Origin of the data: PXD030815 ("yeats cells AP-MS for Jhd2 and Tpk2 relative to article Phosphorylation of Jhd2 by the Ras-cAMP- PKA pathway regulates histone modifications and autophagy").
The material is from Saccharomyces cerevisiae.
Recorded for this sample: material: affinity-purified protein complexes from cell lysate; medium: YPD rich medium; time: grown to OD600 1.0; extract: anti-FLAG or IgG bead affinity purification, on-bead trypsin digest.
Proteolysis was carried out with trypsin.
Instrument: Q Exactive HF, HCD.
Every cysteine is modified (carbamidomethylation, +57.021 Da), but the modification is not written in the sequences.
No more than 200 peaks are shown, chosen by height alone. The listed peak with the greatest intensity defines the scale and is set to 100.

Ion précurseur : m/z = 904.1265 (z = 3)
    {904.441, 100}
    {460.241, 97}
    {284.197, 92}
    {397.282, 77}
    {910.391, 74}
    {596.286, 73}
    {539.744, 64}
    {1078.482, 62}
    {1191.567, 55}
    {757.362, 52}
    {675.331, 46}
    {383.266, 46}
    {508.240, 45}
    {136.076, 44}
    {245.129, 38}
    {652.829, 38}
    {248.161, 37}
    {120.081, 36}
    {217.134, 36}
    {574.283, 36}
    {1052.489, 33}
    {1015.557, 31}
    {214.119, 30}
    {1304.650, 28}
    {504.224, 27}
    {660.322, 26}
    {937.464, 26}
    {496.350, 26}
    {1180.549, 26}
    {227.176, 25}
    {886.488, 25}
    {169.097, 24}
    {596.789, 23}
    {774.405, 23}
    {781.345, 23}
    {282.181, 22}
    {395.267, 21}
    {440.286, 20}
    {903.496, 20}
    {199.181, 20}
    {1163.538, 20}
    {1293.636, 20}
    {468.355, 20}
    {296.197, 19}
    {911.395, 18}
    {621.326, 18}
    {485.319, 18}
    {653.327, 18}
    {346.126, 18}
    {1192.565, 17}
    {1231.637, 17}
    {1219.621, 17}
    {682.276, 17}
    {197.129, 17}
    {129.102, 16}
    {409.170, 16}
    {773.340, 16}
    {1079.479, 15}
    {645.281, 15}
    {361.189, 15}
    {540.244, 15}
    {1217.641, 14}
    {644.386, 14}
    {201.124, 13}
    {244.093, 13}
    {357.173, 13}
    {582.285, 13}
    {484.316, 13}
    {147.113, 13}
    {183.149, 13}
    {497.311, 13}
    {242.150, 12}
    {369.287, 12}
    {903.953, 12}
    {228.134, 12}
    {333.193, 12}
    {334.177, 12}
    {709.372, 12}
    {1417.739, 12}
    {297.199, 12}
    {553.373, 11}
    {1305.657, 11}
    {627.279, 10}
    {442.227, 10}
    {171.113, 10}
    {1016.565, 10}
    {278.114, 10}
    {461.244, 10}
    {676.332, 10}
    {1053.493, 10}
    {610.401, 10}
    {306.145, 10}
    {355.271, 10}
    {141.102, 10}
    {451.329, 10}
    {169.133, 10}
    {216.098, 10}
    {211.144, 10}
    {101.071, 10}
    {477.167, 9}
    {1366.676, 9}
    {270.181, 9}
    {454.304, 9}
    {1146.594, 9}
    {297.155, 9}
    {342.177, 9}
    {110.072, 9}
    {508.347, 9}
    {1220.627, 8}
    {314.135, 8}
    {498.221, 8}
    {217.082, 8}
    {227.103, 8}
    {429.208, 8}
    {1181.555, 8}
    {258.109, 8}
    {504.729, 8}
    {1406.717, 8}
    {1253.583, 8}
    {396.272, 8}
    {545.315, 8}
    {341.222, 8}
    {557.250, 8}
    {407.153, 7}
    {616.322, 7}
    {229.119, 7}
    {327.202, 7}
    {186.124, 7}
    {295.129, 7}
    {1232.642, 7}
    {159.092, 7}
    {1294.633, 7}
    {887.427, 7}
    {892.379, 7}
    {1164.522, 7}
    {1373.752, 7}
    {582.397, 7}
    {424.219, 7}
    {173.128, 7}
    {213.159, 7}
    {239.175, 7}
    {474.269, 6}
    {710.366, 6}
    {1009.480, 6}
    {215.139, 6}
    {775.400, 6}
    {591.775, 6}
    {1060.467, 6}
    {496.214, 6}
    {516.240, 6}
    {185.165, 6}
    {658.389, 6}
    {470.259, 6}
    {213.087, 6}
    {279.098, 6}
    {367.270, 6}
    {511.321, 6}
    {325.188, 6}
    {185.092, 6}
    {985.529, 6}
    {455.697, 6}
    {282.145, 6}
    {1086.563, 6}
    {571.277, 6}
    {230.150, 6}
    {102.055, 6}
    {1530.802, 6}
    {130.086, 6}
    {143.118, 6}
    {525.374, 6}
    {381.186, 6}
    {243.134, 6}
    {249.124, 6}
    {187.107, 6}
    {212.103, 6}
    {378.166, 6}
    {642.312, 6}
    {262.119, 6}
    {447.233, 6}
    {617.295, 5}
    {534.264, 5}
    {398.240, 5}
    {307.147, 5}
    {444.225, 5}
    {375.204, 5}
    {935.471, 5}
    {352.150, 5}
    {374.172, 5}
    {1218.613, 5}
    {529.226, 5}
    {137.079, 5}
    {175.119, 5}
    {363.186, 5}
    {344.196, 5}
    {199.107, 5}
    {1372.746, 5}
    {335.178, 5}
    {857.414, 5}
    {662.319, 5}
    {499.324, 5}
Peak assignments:
147.113 → y1
248.161 → y2
363.186 → y3
460.241 → y4
574.283 → y5
675.331 → y6
774.405 → y7
937.464 → y8
1052.489 → y9
1180.549 → y10
1293.636 → y11
1406.717 → y12
381.186 → b4
496.214 → b5
682.276 → b7
781.345 → b8
910.391 → b9
455.697 → b9++
504.224 → b10++
1078.482 → b11
539.744 → b11++
1191.567 → b12
596.286 → b12++
1304.650 → b13
652.829 → b13++
1417.739 → b14
709.372 → b14++
129.102 → y1-H2O
130.086 → y1-NH3
230.150 → y2-H2O
442.227 → y4-H2O
892.379 → b9-H2O
1060.467 → b11-H2O
141.102 → internal-PA-CO
169.097 → internal-PA
173.128 → internal-VT-CO
185.092 → internal-PD-CO
199.107 → internal-EP-CO
199.181 → internal-LL-CO
201.124 → internal-VT
212.103 → internal-NP
213.087 → internal-PD
216.098 → internal-TN
217.082 → internal-DT
227.103 → internal-EP
227.176 → internal-LL
229.119 → internal-EV
242.150 → internal-LQ
244.093 → internal-QD
279.098 → internal-DY
282.181 → internal-PAL
314.135 → internal-PDT
378.166 → internal-DYV
395.267 → internal-PALL
470.259 → internal-LLQD
508.347 → internal-PALLL
101.071 → Imm-Q
102.055 → Imm-E
110.072 → Imm-H
136.076 → Imm-Y
137.079 → Imm-Y isotope
396.272 → internal-PALL isotope
461.244 → y4 isotope
504.729 → b10++ isotope
540.244 → b11++ isotope
596.789 → b12++ isotope
653.327 → b13++ isotope
676.332 → y6 isotope
911.395 → b9 isotope
1053.493 → y9 isotope
1079.479 → b11 isotope
1181.555 → y10 isotope
1192.565 → b12 isotope
1294.633 → y11 isotope
1305.657 → b13 isotope
ID: SGVHDGEVEPALLLLQDYVTNPDTK, 0.99
Modified residues: none
Monoisotopic mass: 2709.3497 Da
Precursor error: +2.9 ppm
Explained intensity: 46%
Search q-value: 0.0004
Precursor neutral mass: 2709.358 Da
Cleavage: one end was not made by the enzyme
Order taken from the database: S1-H4, G6-E7